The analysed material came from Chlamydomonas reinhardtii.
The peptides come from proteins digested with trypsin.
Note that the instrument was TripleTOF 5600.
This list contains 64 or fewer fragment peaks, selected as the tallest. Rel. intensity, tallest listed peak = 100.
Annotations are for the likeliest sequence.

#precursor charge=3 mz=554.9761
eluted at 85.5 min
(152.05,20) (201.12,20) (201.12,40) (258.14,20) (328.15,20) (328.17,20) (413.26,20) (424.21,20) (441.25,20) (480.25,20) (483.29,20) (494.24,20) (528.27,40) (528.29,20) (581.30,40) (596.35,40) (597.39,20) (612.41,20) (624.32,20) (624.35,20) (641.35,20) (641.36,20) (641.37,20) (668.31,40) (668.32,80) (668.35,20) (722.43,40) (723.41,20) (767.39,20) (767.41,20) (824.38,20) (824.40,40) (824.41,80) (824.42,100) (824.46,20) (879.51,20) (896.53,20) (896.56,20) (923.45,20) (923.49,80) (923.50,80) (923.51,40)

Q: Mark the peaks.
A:
ion	m/z
b2	201.12
y2-H2O	258.14
internal VNN	328.17
internal LVNN	441.25
y4	480.25
b5	528.27
y5	581.30
b6-NH3	624.35
b6	641.36
y6	668.32
b7-H2O	722.43
b7-NH3	723.41
y7	767.39
y8	824.42
b9	896.53
y9	923.49

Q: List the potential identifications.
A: SLVNNLVVGVSTGFEK
Certainty: 0.99
Other candidates: -

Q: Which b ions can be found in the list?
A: b2, b5, b6 and b9.

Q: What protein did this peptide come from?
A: Large ribosomal subunit protein uL6 alpha-beta domain-containing protein (CHLRE_09g415950v5, A8J503), residues 95 to 110.